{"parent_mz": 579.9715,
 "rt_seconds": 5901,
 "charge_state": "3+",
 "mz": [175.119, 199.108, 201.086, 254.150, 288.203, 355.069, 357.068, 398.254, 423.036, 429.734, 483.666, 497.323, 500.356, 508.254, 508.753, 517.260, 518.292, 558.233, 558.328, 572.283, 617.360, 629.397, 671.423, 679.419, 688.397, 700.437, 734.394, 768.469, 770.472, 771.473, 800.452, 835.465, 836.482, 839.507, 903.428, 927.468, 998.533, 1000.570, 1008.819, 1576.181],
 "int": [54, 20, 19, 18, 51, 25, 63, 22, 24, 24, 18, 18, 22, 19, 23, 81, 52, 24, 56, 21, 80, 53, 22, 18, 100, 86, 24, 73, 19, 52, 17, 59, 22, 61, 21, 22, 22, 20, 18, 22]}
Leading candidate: NAC[Carbamidomethyl]LLPAYFAVTEIR
Assignment confidence: high, 99%
Precursor error: +0.4 ppm
Intensity explained: 30%
Source protein: Mediator of RNA polymerase II transcription subunit 23 (MED23, Q9ULK4)
Location: 174-188
Protein's organism: Homo sapiens
Order not shown by the fragments: N1-L5, P6-A7, T12-E13
Explained peaks: y1 175.119; y2 288.203; y4 518.292; y5 617.360; y6 688.397; y7 835.465; y8 998.533; b5 572.283

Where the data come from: This one is from Homo sapiens. Recorded for this sample: strain: NB4; material: cells; medium: RPMI-1640; method: label-free nanoLC-MS/MS, Q Exactive, Top10 HCD. Proteolytic enzyme: trypsin. Fragmented by HCD.